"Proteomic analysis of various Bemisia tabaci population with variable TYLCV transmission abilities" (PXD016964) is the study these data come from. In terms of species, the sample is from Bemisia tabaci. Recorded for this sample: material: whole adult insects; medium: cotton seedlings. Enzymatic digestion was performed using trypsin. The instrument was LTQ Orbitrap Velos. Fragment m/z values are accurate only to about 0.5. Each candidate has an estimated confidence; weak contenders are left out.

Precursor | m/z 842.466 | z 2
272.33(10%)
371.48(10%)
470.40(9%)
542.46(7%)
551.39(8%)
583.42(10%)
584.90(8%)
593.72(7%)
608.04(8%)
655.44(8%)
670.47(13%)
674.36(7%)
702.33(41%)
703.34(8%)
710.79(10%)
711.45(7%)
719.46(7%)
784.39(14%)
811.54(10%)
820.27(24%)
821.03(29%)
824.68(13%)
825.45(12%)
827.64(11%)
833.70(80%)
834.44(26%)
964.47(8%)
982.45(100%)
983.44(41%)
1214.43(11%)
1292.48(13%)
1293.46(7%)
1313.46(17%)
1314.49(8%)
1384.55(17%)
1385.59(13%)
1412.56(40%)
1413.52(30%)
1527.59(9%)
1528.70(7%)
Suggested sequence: VFQGNRPTNSIVVPR, probability 99%
Chemical formula: C74H122N24O21 | Explained intensity: 72% | Cleavages seen: 9 of 14 | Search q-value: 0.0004 | Protein match: Glucose-6-phosphate isomerase (BEMITA_LOCUS13744, A0A9P0ALT6) | Observed mass: 1682.917 Da | Order not fixed by the main ion series: V1-F2, G4-R6, P7-T8, P14-R15
Ion assignments: 272.33: y2, 371.48: y3, 470.40: y4, 583.42: y5, 670.47: y6, 784.39: y7, 982.45: y9, 655.44: y12 2+, 719.46: y13 2+, 702.33: b6, 551.39: b10 2+, 1214.43: b11, 608.04: b11 2+, 1313.46: b12, 1412.56: b13, 964.47: y9-H2O, 674.36: a6, 833.70: prec-H2O 2+, 834.44: prec-NH3 2+, 703.34: b6 iso1, 983.44: y9 iso1, 1314.49: b12 iso1, 1413.52: b13 iso1